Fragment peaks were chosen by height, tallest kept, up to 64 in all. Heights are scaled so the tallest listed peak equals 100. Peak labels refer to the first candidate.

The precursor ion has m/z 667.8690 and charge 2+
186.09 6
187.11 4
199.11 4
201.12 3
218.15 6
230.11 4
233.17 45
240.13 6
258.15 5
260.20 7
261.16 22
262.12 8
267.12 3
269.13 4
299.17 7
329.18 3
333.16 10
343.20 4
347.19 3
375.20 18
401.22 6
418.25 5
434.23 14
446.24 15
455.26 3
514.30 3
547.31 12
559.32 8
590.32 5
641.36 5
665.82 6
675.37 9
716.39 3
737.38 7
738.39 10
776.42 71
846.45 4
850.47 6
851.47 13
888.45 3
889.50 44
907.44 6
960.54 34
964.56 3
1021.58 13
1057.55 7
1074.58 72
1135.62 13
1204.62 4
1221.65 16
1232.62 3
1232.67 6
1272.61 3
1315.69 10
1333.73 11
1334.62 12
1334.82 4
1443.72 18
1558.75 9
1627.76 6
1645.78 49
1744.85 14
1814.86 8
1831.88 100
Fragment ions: 218.15 -> y2 +AK, 347.19 -> y3 +E, 434.23 -> y4 +S, 547.31 -> y5 +L, 675.37 -> y6 +Q, 776.42 -> y7 +T, 889.50 -> y8 +I, 960.54 -> y9 +A, 1074.58 -> y10 +N, 1221.65 -> y11 +F, 261.16 -> b2 +IF, 375.20 -> b3 +N, 446.24 -> b4 +A, 559.32 -> b5 +I, 201.12 -> y2-NH3, 329.18 -> y3-H2O, 1057.55 -> y10-NH3, 1204.62 -> y11-NH3, 233.17 -> a2, 418.25 -> a4, 186.09 -> internal NA, 230.11 -> internal TQ, 262.12 -> internal FN, 299.17 -> internal NAI, 333.16 -> internal FNA, 343.20 -> internal ITQ
Candidate sequences:
* IFNAITQLSEAK, firm, 99%
Mods: none; Chemical formula: C60H99N15O19; Neutral mass: 1333.723 Da; Order taken from the database: A11-K12

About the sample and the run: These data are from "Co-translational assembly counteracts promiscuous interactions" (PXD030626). The sample analysed here came from Saccharomyces cerevisiae. Sample conditions: material: affinity pull-down eluate. The protease here was trypsin. These spectra were measured on Orbitrap Fusion Lumos. The peak lists were processed by MaxQuant, which moves fragments of known charge to their 1+ m/z.